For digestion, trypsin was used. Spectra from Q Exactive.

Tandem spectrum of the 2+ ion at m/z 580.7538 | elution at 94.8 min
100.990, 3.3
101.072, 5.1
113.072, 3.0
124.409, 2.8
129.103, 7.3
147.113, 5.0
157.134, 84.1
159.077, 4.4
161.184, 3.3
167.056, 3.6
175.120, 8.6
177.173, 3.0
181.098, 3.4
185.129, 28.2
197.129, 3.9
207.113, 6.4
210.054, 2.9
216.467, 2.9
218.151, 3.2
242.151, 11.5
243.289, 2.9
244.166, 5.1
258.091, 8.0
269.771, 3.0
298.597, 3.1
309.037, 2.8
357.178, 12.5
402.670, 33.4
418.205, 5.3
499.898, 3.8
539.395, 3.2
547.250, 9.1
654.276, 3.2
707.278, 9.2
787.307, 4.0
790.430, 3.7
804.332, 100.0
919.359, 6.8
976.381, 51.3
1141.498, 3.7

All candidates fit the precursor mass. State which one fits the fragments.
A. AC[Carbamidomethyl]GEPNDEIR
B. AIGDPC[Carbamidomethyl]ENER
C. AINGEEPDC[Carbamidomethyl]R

B, peptide AIGDPC[Carbamidomethyl]ENER.

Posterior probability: 0.99
Labelled peaks: a2 at 157.13 | y1 at 175.12 | b2 at 185.13 | b3 at 242.15 | internal-PC[Carbamidomethyl] at 258.09 | b4 at 357.18 | y6++ at 402.67 | y3 at 418.21 | y4 at 547.25 | y5 at 707.28 | y6-NH3 at 787.31 | y6 at 804.33 | y7 at 919.36 | y8 at 976.38